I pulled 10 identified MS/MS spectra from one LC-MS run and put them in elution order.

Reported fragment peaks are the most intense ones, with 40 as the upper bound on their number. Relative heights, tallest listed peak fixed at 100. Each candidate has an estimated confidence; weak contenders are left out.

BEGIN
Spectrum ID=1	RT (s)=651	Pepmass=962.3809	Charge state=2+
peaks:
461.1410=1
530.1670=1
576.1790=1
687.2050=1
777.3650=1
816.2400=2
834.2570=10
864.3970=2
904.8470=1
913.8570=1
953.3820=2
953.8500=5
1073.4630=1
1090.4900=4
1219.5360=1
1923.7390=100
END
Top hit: TEDDDEEPESGSNEVSGK
Posterior probability: 0.90
Explained intensity: 95%
Species: Periconia digitata
Labelled peaks: 576.1790 = b5, 687.2050 = b6-H2O, 777.3650 = y8, 816.2400 = b7-H2O, 834.2570 = b7, 864.3970 = y9, 953.8500 = p-NH3 2+, 1073.4630 = y11-NH3, 1090.4900 = y11, 1219.5360 = y12, 1923.7390 = p

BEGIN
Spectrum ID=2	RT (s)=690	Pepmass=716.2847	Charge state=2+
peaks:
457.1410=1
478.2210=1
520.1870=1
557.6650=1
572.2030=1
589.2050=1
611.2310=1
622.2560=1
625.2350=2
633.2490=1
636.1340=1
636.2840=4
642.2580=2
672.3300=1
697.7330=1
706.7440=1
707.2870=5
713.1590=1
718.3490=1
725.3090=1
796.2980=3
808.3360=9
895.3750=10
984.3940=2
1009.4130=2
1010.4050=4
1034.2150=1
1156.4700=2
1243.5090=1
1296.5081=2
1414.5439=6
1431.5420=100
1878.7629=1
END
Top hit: MGSFNSGDGTSDTR
Posterior probability: 0.99
Explained intensity: 23%
Species: Periconia digitata
Labelled peaks: 478.2210 = y4, 520.1870 = b5-NH3, 622.2560 = y12 2+, 636.2840 = y6, 642.2580 = y13-NH3 2+, 707.2870 = p-H2O 2+, 796.2980 = b8, 808.3360 = y8, 895.3750 = y9, 1009.4130 = y10, 1156.4700 = y11, 1243.5090 = y12

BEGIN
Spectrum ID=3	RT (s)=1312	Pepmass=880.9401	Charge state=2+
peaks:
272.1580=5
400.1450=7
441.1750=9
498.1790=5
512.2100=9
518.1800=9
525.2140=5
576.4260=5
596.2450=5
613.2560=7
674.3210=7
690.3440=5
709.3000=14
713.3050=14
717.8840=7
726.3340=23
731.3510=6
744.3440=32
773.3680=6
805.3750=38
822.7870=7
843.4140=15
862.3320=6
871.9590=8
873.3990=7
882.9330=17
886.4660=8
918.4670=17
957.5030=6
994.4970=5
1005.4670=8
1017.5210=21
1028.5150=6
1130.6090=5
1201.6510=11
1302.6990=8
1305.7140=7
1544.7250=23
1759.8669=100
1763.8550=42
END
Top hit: SNQETAIVIDNGSSAVR
Posterior probability: 0.90
Explained intensity: 35%
Species: Periconia digitata
Labelled peaks: 441.1750 = b4-H2O, 613.2560 = b6-H2O, 690.3440 = y7, 726.3340 = b7-H2O, 744.3440 = b7, 805.3750 = y8, 843.4140 = b8, 918.4670 = y9, 1017.5210 = y10, 1130.6090 = y11, 1201.6510 = y12, 1302.6990 = y13

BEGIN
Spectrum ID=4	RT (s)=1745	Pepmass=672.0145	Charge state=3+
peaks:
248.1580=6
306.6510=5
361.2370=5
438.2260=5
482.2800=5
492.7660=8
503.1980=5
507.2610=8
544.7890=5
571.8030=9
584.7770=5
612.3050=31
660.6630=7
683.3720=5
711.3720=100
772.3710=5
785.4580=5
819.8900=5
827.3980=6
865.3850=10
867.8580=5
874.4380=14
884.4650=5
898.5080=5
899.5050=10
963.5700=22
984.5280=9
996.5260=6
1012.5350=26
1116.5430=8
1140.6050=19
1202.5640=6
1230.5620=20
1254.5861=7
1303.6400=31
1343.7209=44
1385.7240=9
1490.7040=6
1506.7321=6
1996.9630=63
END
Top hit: ERPASAVYQNNLFYITK
Posterior probability: 0.98
Explained intensity: 52%
Species: Periconia digitata
Labelled peaks: 248.1580 = y2, 306.6510 = b6 2+, 361.2370 = y3, 612.3050 = b6, 711.3720 = b7, 827.3980 = b14 2+, 874.4380 = b8, 898.5080 = y7, 1012.5350 = y8, 1116.5430 = b10, 1140.6050 = y9, 1230.5620 = b11, 1303.6400 = y10, 1385.7240 = y11-NH3, 1490.7040 = b13

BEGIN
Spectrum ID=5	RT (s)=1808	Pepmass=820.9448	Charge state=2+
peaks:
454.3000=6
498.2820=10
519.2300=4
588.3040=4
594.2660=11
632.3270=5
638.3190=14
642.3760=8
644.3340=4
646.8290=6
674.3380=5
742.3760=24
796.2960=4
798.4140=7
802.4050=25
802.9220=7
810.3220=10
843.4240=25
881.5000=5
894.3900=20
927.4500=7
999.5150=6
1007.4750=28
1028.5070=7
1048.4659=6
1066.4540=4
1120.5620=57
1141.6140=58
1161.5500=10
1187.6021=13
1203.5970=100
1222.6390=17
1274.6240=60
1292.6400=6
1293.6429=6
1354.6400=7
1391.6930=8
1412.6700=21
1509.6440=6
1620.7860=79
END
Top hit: AGLLVSTGVTPGANLDR
Posterior probability: 0.90
Explained intensity: 13%
Species: Periconia digitata
Labelled peaks: 454.3000 = b5, 588.3040 = y5, 642.3760 = b7, 742.3760 = y7, 843.4240 = y8, 881.5000 = b10-H2O, 999.5150 = y10, 1187.6021 = y12

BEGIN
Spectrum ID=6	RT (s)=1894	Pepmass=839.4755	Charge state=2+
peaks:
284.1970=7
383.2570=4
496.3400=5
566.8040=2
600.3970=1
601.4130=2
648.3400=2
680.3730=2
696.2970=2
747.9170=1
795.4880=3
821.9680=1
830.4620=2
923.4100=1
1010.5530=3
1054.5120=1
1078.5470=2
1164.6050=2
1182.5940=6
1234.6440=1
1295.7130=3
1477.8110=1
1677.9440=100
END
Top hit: AIVVIGDSEGHIGLGIK
Posterior probability: 0.90
Explained intensity: 24%
Species: Periconia digitata
Labelled peaks: 284.1970 = b3, 383.2570 = b4, 496.3400 = b5, 600.3970 = y6, 648.3400 = y13 2+, 830.4620 = p-H2O 2+, 1010.5530 = y10, 1078.5470 = b11, 1164.6050 = y12-H2O, 1182.5940 = y12, 1295.7130 = y13

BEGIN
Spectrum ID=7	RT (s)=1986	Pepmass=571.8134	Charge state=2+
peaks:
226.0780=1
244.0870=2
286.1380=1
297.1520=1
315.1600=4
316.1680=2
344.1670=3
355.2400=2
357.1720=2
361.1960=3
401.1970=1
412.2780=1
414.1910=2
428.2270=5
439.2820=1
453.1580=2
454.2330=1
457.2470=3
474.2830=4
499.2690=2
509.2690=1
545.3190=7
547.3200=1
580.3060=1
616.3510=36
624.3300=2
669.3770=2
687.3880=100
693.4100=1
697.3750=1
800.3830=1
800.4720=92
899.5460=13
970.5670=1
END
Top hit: GDAVLAAAIWR
Posterior probability: 0.99
Explained intensity: 89%
Species: Periconia digitata
Labelled peaks: 226.0780 = b3-H2O, 244.0870 = b3, 286.1380 = int. DAV, 344.1670 = y2-NH3, 361.1960 = y2, 457.2470 = y3-NH3, 474.2830 = y3, 509.2690 = b6-H2O, 545.3190 = y4, 580.3060 = b7-H2O, 616.3510 = y5, 687.3880 = y6, 800.4720 = y7, 899.5460 = y8, 970.5670 = y9

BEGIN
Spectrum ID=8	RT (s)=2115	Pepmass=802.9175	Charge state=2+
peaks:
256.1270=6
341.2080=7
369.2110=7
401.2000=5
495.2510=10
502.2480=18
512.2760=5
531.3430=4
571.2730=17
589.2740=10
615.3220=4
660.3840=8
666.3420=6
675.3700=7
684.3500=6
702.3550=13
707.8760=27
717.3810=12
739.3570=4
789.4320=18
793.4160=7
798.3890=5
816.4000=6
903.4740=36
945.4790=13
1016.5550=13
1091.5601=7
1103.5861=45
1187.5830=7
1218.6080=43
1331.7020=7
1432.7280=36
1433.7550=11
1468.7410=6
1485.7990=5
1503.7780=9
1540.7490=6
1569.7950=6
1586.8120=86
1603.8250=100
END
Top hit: TATLDSINEELASLK
Posterior probability: 0.99
Explained intensity: 55%
Species: Periconia digitata
Labelled peaks: 256.1270 = b3-H2O, 369.2110 = b4-H2O, 401.2000 = int. ATLD, 502.2480 = b5, 531.3430 = y5, 571.2730 = b6-H2O, 589.2740 = b6, 660.3840 = y6, 666.3420 = y12 2+, 684.3500 = b7-H2O, 702.3550 = b7, 707.8760 = y13-H2O 2+, 789.4320 = y7, 798.3890 = b8-H2O, 816.4000 = b8, 903.4740 = y8, 1016.5550 = y9, 1103.5861 = y10, 1187.5830 = b11, 1218.6080 = y11, 1331.7020 = y12, 1432.7280 = y13, 1485.7990 = y14-H2O, 1503.7780 = y14

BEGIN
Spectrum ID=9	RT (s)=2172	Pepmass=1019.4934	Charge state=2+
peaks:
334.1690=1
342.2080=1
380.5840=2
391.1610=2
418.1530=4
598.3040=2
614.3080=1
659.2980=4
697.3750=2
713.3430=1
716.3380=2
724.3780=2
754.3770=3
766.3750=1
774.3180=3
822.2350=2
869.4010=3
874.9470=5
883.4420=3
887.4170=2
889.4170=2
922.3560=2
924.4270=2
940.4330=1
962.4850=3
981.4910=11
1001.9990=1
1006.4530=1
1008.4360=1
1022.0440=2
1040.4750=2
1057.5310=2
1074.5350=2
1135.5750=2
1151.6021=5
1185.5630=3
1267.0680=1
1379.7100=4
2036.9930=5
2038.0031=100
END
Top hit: SSDAGLQDIAVQEYSSVLR
Posterior probability: 0.90
Explained intensity: 77%
Species: Periconia digitata
Labelled peaks: 418.1530 = b5, 659.2980 = b7, 724.3780 = y6, 754.3770 = y13 2+, 774.3180 = b8, 869.4010 = b9-H2O, 874.9470 = y16 2+, 887.4170 = b9, 940.4330 = b10-H2O, 981.4910 = y8, 1040.4750 = b11-NH3, 1057.5310 = b11, 1151.6021 = y10, 1185.5630 = b12, 1379.7100 = y12, 2038.0031 = p

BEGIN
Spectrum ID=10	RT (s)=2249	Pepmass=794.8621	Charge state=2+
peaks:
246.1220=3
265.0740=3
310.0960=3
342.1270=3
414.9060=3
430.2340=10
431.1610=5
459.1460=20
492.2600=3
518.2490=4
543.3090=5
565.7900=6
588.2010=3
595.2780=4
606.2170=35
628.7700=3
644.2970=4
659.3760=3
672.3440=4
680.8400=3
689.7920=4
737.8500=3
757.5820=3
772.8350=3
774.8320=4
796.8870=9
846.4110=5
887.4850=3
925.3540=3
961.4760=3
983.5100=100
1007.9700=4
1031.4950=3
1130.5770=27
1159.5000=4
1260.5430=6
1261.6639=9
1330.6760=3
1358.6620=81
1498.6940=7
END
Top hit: DDPMFPEDVLTPGR
Posterior probability: 0.90
Explained intensity: 73%
Species: Periconia digitata
Labelled peaks: 310.0960 = b3-H2O, 342.1270 = int. PED, 430.2340 = y4, 459.1460 = b4, 492.2600 = y9 2+, 565.7900 = y10 2+, 588.2010 = b5-H2O, 606.2170 = b5, 983.5100 = y9, 1130.5770 = y10, 1159.5000 = b10, 1260.5430 = b11, 1358.6620 = y12

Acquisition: In terms of species, the sample is from Periconia digitata. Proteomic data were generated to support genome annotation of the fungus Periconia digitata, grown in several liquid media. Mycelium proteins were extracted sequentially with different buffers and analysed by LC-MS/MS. Sample details: strain: Y3 (CNCM I-4278); material: mycelium. Proteolysis was carried out with trypsin. Instrument used: timsTOF Pro.